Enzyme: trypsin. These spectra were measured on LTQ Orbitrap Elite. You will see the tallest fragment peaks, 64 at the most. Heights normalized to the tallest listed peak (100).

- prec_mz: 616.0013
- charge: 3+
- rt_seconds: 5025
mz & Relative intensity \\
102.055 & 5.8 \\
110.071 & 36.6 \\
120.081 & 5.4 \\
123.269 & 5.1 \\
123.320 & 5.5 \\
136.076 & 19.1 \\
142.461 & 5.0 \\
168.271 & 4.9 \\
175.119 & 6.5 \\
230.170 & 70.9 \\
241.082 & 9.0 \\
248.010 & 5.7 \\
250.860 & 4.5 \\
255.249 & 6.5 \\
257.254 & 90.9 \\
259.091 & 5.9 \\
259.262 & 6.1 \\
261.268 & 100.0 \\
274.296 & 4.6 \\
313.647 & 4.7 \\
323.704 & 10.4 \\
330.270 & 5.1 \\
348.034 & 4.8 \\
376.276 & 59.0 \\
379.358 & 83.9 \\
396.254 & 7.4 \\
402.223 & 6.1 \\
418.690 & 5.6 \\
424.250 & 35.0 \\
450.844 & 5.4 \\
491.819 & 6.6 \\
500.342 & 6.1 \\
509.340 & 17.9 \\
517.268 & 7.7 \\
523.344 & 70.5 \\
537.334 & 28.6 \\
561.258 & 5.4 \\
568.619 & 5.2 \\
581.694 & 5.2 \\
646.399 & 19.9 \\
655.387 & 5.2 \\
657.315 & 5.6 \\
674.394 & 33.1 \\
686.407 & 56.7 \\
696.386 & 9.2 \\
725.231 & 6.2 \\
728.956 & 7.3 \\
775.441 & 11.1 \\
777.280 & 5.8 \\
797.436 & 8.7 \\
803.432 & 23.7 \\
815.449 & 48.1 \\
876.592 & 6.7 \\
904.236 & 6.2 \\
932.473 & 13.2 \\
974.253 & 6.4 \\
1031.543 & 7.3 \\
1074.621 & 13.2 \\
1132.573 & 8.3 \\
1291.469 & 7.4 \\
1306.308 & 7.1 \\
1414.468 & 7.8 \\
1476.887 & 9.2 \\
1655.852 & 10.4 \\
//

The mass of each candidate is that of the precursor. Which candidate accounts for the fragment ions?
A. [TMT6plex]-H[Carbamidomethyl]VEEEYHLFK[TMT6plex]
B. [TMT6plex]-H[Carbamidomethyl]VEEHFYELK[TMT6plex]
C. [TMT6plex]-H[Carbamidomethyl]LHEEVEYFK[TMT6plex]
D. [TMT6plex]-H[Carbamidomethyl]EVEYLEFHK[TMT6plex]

C, peptide [TMT6plex]-H[Carbamidomethyl]LHEEVEYFK[TMT6plex]. Matching b and y ions: 3 for A, 2 for B, 11 for C and 2 for D.

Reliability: probable, 90%
Fragment matches:
* 230.170 = intact tag
* 523.344 = y2
* 376.276 = y1
* 686.407 = y3
* 815.449 = y4
* 110.071 = immonium H
* 424.250 = b1
* 674.394 = b3
* 537.334 = b2
* 803.432 = b4
* 646.399 = a3
* 136.076 = immonium Y
* 509.340 = a2
* 932.473 = b5
* 775.441 = a4
* 241.082 = internal-EE-H2O
* 797.436 = y4-H2O
* 396.254 = a1
* 1031.543 = b6
* 402.223 = b4^2
* 259.091 = internal-EE
* 102.055 = immonium E
* 120.081 = immonium F